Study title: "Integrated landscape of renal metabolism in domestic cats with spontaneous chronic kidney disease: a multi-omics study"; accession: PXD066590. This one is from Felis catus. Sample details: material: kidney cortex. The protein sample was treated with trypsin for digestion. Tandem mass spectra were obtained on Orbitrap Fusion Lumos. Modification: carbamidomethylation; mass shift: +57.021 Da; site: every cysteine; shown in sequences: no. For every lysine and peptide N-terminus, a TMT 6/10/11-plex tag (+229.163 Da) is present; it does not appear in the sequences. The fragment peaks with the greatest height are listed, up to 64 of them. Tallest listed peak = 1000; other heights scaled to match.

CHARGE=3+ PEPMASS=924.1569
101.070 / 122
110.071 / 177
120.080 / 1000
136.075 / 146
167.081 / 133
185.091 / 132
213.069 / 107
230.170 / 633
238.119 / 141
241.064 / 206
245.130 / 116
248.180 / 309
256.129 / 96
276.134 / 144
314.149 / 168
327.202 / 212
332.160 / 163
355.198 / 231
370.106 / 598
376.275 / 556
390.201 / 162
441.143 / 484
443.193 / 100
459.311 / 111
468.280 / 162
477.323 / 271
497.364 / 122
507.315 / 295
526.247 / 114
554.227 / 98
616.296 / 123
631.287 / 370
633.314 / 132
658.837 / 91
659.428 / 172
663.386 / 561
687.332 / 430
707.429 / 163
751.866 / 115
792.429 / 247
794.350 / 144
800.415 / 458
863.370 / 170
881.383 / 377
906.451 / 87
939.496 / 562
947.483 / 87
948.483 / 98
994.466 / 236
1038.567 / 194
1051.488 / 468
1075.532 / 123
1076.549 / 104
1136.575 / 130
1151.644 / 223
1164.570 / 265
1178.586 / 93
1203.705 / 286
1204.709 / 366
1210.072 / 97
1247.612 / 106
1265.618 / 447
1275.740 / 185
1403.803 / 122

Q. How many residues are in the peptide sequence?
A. Length: 22 residues.

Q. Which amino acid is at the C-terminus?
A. Lysine, K.

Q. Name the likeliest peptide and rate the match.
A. DGNDYSLGLTPTGVLVFEGETK
P(correct): 0.99

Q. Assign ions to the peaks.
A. 120.080 -> imm F; 136.075 -> imm Y; 230.170 -> cleaved tag; 238.119 -> PTG-H2O internal; 256.129 -> PTG internal; 355.198 -> PTGV internal; 376.275 -> y1; 459.311 -> y2-H2O; 468.280 -> PTGVL internal; 477.323 -> y2; 631.287 -> b4; 663.386 -> y4; 792.429 -> y5; 794.350 -> b5; 863.370 -> b6-H2O; 881.383 -> b6; 939.496 -> y6; 994.466 -> b7; 1038.567 -> y7; 1051.488 -> b8; 1136.575 -> a9; 1151.644 -> y8; 1164.570 -> b9; 1247.612 -> b10-H2O; 1265.618 -> b10

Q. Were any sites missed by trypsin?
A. No, none.